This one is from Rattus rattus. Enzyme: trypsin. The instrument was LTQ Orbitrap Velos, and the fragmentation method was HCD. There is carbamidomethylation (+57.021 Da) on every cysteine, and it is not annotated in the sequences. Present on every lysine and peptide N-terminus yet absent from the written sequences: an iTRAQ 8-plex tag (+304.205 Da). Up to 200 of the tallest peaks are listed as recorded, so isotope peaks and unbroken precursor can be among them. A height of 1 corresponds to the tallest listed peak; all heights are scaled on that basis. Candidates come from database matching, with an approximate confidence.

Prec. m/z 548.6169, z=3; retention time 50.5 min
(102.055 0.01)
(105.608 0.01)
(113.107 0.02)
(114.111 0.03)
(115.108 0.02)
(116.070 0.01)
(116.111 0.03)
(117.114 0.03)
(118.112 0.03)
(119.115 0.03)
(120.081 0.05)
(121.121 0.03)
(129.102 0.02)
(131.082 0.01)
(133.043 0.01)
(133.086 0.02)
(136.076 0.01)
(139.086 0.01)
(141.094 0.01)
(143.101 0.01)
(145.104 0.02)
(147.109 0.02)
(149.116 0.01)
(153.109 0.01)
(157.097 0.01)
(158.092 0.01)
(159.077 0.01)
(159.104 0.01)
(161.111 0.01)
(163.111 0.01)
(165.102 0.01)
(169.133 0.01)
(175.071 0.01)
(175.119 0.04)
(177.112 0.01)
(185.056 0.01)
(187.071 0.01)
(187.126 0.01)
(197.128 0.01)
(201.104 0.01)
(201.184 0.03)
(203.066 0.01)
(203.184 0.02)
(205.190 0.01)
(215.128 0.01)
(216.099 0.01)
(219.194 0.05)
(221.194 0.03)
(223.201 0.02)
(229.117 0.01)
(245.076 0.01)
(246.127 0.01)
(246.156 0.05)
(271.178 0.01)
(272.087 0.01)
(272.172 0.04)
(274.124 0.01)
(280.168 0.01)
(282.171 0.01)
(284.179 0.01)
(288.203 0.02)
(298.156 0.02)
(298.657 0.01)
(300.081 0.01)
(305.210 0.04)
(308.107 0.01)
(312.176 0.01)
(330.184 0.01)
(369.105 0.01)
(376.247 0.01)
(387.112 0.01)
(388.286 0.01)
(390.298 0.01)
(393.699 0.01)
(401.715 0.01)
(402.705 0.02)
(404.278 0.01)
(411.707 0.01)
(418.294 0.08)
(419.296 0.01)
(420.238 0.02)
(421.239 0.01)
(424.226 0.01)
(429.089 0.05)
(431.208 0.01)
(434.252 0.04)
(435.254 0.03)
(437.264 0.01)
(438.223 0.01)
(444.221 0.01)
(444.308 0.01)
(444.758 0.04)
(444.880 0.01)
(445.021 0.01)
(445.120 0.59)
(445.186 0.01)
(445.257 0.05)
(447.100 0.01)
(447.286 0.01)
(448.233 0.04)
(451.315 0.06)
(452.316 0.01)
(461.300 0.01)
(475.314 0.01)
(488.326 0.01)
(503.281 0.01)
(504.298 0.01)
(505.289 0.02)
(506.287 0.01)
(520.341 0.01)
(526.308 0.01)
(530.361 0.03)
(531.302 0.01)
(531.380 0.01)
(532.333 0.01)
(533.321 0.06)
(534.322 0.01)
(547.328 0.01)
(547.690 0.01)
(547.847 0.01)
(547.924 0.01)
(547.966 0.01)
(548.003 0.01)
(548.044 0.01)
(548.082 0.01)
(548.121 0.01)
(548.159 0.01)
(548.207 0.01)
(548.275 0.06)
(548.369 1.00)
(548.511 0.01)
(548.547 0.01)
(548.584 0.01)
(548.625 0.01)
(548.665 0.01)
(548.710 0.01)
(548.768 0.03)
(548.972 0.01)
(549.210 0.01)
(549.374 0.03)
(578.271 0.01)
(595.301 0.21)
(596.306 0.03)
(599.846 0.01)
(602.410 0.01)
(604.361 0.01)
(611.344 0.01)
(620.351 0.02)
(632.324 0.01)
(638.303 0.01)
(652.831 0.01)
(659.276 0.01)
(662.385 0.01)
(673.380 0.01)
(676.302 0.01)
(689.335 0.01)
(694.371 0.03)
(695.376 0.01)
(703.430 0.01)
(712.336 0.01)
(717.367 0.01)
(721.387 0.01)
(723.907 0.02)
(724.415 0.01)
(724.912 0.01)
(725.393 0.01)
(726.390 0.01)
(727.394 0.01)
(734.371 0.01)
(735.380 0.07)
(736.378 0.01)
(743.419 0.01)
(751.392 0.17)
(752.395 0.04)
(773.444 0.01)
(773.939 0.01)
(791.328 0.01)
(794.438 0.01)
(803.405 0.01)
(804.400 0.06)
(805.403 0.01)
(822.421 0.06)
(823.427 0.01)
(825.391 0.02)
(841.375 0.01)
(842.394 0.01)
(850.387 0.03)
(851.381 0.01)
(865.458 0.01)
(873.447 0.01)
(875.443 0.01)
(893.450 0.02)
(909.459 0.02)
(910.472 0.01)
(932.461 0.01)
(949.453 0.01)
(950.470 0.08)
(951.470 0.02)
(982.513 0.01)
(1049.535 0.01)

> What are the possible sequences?
LDSDSAGVFCIR - very strong

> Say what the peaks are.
[(175.119, "y1"), (288.203, "y2"), (448.233, "y3"), (595.301, "y4"), (298.156, "y4 2+"), (694.371, "y5"), (751.392, "y6"), (909.459, "y8"), (418.294, "b1"), (533.321, "b2"), (620.351, "b3"), (735.380, "b4"), (822.421, "b5"), (893.450, "b6"), (950.470, "b7"), (1049.535, "b8"), (158.092, "y1-NH3"), (271.178, "y2-NH3"), (431.208, "y3-NH3"), (578.271, "y4-NH3"), (734.371, "y6-NH3"), (717.367, "b4-H2O"), (804.400, "b5-H2O"), (875.443, "b6-H2O"), (932.461, "b7-H2O"), (390.298, "a1"), (865.458, "a6"), (216.099, "SAG internal"), (133.043, "imm(C(cam))"), (305.210, "intact tag"), (113.107, "tag reporter"), (114.111, "tag reporter"), (115.108, "tag reporter"), (116.111, "tag reporter"), (117.114, "tag reporter"), (118.112, "tag reporter"), (119.115, "tag reporter"), (121.121, "tag reporter"), (298.657, "y4 2+ iso1"), (419.296, "b1 iso1"), (534.322, "b2 iso1"), (596.306, "y4 iso1"), (695.376, "y5 iso1"), (736.378, "b4 iso1"), (752.395, "y6 iso1"), (805.403, "b5-H2O iso1"), (823.427, "b5 iso1"), (910.472, "y8 iso1"), (951.470, "b7 iso1")]

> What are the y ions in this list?
y1, y2, y3, y4, y5, y6 and y8.

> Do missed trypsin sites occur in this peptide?
No.